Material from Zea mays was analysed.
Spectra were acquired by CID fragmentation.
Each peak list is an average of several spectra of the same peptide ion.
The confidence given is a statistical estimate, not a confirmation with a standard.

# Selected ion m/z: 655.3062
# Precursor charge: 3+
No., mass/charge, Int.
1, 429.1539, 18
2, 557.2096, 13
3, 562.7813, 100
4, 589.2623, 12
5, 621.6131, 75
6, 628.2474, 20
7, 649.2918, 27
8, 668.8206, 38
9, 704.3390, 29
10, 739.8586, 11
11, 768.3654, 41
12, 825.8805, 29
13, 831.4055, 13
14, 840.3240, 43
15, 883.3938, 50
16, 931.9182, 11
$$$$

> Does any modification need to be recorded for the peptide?
The answer is yes: carbamidomethylation on C16.

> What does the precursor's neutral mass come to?
1962.897 Da, found by subtracting 1.00728 from the m/z and multiplying the difference by 3.

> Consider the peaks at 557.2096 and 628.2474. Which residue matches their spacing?
The spacing of 71.0378 matches alanine (A), whose residue mass is 71.0371.

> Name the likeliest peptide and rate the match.
TPDDGAAPDHRPTNAC[+57.0215]IR (99%)

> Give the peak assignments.
429.1539	b4
557.2096	b6
562.7813	y9++
589.2623	y16+++
621.6131	y17+++
628.2474	b7
649.2918	prec-H2O+++
668.8206	y11++
704.3390	y12++
739.8586	y13++
768.3654	y14++
825.8805	y15++
831.4055	y7
840.3240	b9
883.3938	y16++
931.9182	y17++